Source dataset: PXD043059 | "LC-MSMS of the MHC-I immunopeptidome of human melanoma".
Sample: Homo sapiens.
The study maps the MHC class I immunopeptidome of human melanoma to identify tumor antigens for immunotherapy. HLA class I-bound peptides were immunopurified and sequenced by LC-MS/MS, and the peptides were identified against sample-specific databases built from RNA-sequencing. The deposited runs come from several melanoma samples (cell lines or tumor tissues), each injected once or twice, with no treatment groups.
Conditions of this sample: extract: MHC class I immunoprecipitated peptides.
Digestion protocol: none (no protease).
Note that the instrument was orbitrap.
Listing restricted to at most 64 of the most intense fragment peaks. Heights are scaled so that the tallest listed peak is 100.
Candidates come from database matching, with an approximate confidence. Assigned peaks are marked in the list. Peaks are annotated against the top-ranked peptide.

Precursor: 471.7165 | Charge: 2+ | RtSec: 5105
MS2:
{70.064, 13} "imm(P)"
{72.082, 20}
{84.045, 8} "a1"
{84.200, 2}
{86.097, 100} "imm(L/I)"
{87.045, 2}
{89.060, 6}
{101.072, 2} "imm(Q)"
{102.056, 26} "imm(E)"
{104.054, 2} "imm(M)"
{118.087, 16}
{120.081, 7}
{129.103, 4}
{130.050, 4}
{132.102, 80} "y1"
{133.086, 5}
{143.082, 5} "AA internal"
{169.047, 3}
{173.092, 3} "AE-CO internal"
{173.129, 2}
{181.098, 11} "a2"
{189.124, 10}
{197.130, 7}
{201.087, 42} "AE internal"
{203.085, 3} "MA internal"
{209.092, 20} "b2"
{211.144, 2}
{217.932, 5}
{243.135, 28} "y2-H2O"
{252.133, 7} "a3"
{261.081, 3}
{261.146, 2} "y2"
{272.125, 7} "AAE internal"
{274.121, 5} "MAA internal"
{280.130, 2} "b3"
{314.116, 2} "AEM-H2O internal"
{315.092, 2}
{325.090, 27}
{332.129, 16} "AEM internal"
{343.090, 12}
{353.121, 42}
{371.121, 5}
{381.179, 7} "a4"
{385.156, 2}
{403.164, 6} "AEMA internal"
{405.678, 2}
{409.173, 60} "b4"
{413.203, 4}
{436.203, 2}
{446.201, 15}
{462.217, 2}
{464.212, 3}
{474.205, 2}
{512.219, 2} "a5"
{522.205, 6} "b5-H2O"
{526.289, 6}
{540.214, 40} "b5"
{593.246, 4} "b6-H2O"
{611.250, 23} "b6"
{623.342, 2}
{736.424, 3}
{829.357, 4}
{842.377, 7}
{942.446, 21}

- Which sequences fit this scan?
  [Gln->pyro-Glu]-QPAEMAAEL
Confidence: 99%
Alternative assignments: n/a